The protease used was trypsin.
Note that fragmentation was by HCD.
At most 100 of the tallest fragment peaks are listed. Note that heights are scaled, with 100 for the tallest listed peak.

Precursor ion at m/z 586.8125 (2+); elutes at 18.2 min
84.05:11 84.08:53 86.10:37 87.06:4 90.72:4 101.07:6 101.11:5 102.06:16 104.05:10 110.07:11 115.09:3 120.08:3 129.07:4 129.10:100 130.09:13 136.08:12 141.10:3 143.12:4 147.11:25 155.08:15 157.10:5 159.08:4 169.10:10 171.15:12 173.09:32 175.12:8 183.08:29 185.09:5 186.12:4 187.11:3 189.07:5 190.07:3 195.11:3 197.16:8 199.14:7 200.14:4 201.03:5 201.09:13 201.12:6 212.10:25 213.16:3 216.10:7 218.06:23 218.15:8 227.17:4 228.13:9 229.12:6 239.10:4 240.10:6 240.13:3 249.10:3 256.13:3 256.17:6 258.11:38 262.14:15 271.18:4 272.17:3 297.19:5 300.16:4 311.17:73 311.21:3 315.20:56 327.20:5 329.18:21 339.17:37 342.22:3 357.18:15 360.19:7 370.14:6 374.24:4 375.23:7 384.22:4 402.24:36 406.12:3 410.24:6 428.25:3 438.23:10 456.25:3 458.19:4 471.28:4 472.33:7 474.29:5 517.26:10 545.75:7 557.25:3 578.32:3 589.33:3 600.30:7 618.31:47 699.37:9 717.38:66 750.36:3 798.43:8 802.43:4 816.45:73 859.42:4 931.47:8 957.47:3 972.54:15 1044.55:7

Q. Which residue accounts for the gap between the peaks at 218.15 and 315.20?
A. For a gap of 97.05, the match is proline (P), with residue mass 97.05.

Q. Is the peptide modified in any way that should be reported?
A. The answer is no.

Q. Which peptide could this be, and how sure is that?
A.
#1 EAGVVVTDSPAK	99%

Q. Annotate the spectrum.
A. 129.10 is y1-H2O; 816.45 is y8; 717.38 is y7; 315.20 is y3; 84.08 is imm(K-NH3); 618.31 is y6; 258.11 is b3; 339.17 is b4-H2O; 402.24 is y4; 173.09 is a2; 183.08 is b2-H2O; 147.11 is y1; 329.18 is a4; 102.06 is a1; 972.54 is y10; 357.18 is b4; 201.09 is b2; 130.09 is y1-NH3; 171.15 is internal-VV-CO; 84.05 is imm(E-H2O); 438.23 is b5-H2O; 517.26 is y5; 169.10 is internal-PA; 228.13 is internal-AGV; 699.37 is y7-H2O; 218.15 is y2; 798.43 is y8-H2O; 199.14 is internal-VV; 600.30 is y6-H2O; 101.07 is internal-AG-CO; 201.12 is y2-NH3; 240.10 is b3-H2O; 256.17 is internal-GVV; 297.19 is y3-H2O; 157.10 is internal-GV; 327.20 is internal-AGVV; 101.11 is imm(K); 185.09 is internal-SP; 200.14 is y2-H2O; 129.07 is internal-AG; 384.22 is y4-H2O; 256.13 is internal-SPA; 428.25 is a5; 456.25 is b5; 141.10 is internal-PA-CO

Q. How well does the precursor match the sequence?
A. The error is +1.7 ppm relative to the theoretical m/z of 586.8115.